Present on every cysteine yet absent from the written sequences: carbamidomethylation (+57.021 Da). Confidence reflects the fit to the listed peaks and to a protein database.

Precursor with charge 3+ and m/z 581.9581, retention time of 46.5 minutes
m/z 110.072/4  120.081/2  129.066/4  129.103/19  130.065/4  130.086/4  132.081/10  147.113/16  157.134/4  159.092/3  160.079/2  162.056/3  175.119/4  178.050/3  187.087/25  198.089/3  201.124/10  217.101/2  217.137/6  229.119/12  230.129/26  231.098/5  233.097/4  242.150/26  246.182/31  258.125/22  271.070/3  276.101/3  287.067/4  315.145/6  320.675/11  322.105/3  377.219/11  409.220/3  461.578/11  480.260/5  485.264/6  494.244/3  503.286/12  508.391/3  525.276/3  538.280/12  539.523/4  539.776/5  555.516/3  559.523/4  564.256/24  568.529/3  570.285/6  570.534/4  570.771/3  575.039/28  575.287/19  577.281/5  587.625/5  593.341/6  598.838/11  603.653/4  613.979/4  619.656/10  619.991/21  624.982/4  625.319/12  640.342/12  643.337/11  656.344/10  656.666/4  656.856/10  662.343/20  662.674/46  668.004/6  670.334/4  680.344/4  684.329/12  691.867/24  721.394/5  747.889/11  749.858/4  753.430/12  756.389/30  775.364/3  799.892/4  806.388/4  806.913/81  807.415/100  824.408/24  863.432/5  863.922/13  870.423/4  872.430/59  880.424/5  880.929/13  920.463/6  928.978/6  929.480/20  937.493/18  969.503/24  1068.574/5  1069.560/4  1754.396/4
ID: MTEADKVSELHQEVK
Confidence in the match: 99%
Also possible: nothing close
PTMs: none
Elemental formula: C73H122N20O27S
Explained intensity: 39%
Bonds covered: 12 of 14
Organism: Homo sapiens
Fragment annotation: 807.415 (y14 2+ 13C), 806.913 (y14 2+), 246.182 (y2), 756.389 (y13 2+), 969.503 (y8), 691.867 (y12 2+), 129.103 (y1-H2O), 147.113 (y1), 640.342 (y5), 503.286 (y4), 538.280 (y14 3+), 753.430 (y6), 320.675 (y5 2+), 747.889 (y13-NH3 2+), 598.838 (y10 2+), 377.219 (y6 2+), 656.344 (y11 2+), 1068.574 (y9), 233.097 (b2), 749.858 (b13 2+), 130.086 (y1-NH3), 110.072 (immonium H), 775.364 (b7)

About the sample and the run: Sample: Homo sapiens. Fragmentation | HCD.